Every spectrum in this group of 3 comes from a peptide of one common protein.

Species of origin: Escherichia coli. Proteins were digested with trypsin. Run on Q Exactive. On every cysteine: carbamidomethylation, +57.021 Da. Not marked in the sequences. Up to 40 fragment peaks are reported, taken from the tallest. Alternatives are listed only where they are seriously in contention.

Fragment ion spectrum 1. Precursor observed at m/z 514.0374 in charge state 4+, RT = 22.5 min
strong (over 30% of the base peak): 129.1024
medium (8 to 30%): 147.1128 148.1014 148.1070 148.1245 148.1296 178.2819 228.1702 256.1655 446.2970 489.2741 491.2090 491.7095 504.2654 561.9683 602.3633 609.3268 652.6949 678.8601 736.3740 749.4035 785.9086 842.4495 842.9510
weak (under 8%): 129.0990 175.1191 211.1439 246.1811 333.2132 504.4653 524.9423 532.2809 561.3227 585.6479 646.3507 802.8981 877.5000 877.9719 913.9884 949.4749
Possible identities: {"VKAALVDHDNIKSTDISVK": "99%"}
Peak assignments: 147.1128 y1; 246.1811 y2; 333.2132 y3; 446.2970 y4; 561.3227 y5; 749.4035 y7; 877.5000 y8; 678.8601 y12++; 736.3740 y13++; 785.9086 y14++; 842.4495 y15++; 561.9683 y15+++; 877.9719 y16++; 585.6479 y16+++; 609.3268 y17+++; 489.2741 y18++++; 228.1702 b2; 532.2809 b10++; 129.1024 y1-H2O; 211.1439 b2-NH3; 256.1655 internal AAL; 842.9510 y15++ iso1

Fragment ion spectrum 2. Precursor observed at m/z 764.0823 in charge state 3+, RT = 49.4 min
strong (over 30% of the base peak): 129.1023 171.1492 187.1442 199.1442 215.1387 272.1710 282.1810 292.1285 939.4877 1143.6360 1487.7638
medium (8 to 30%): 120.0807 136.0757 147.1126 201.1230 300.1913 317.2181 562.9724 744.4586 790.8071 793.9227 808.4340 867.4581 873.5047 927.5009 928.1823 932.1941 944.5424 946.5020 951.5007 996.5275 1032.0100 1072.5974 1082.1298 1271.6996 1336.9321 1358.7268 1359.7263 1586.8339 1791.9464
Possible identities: {"VVTLSGFVESQAQAEEAVKVAK": "99%"}
Peak assignments: 147.1126 y1; 317.2181 y3; 744.4586 y7; 873.5047 y8; 944.5424 y9; 1072.5974 y10; 1143.6360 y11; 1271.6996 y12; 1358.7268 y13; 1487.7638 y14; 1586.8339 y15; 793.9227 y15++; 867.4581 y16++; 939.4877 y18++; 199.1442 b2; 300.1913 b3; 129.1023 y1-H2O; 201.1230 y2-NH3; 282.1810 b3-H2O; 171.1492 a2; 187.1442 internal TL-CO; 215.1387 internal TL; 292.1285 internal SGF; 120.0807 imm. F; 1359.7263 y13 iso1

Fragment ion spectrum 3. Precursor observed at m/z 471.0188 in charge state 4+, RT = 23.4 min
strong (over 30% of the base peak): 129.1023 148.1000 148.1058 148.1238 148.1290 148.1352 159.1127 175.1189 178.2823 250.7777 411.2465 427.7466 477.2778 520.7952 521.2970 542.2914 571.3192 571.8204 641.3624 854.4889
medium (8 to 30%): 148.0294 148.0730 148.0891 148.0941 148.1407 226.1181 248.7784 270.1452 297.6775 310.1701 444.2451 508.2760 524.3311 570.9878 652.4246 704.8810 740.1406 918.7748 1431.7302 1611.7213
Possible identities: {"VAKGVEGVTSVSDKLHVR": "99%"}
Peak assignments: 175.1189 y1; 411.2465 y3; 524.3311 y4; 652.4246 y5; 854.4889 y7; 427.7466 y7++; 477.2778 y8++; 520.7952 y9++; 571.3192 y10++; 570.9878 y16+++; 641.3624 b7; 704.8810 y13-H2O++; 444.2451 internal SDKL; 521.2970 y9++ iso1

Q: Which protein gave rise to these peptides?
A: Osmotically-inducible protein Y (osmY, P0AFH8).

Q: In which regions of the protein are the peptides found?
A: VKAALVDHDNIKSTDISVK (63-81), VVTLSGFVESQAQAEEAVKVAK (86-107), VAKGVEGVTSVSDKLHVR (105-122).

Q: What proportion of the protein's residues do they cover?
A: 28% (56 of 201 residues).